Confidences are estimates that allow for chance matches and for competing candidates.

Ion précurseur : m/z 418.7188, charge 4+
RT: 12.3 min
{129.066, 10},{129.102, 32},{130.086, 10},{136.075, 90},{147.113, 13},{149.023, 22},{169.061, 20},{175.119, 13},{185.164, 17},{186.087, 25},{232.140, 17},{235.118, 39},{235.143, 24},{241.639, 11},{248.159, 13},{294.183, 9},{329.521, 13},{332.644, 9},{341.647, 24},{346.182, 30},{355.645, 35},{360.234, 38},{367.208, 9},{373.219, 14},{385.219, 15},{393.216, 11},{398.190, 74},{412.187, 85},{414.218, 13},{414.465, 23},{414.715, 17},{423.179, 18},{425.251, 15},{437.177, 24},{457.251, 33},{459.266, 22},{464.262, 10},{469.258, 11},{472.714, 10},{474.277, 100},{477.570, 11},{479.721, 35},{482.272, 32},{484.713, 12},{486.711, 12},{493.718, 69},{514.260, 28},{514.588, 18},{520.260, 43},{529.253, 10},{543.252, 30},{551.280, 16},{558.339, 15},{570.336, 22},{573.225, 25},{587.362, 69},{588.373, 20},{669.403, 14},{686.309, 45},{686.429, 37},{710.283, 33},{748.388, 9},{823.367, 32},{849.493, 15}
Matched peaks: 147.113 (y1 +K) | 360.234 (y3 +GR) | 474.277 (y4 +N) | 587.362 (y5 +I) | 294.183 (y5^2) | 686.429 (y6 +V) | 849.493 (y7 +Y) | 425.251 (y7^2) | 329.521 (y8^3 +H) | 520.260 (y13^3) | 514.260 (b4) | 686.309 (b6 +GD) | 823.367 (b7 +H) | 412.187 (b7^2) | 493.718 (b8^2 +Y) | 543.252 (b9^2 +V) | 129.102 (y1-H2O) | 130.086 (y1-NH3) | 457.251 (y4-NH3) | 570.336 (y5-NH3) | 669.403 (y6-NH3) | 484.713 (b8-H2O^2) | 414.218 (prec-H2O^4) | 414.465 (prec-NH3^4) | 136.075 (Y immonium) | 414.715 (prec-NH3^4+i)
Candidate peptides:
1. IERDGDHYVINGRK, 99%
Mods: none
Calculated mass: 1670.8489 Da
Error: -1.7 ppm
Explained intensity: 54%
Bonds covered: 9 of 13
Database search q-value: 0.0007
Source protein: Acyl-CoA dehydrogenase (CCNA_00726, A0A0H3C5E8)
Position in protein: 165-178
Taxon: Caulobacter vibrioides
Neutral mass: 1670.846 Da
Order not fixed by the main ion series: E2-D4, G5-D6, G12-R13

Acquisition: Sampled organism(s): Caulobacter vibrioides NA1000. Cells lysed by pressure disruption, TCA/acetone protein precipitation, Lys-C/trypsin digestion, SCX fractionation, Fe-IMAC phosphopeptide enrichment; nano-LC C18 reversed phase, Q Exactive data-dependent MS/MS, positive mode. Recorded for this sample: strain: NA1000; material: cells; genotype: wild type; time: exponential phase; medium: PYE; extract: SCX fraction, IMAC phosphopeptide enrichment. Proteolysis: trypsin. Instrument: Q Exactive; fragmentation: HCD.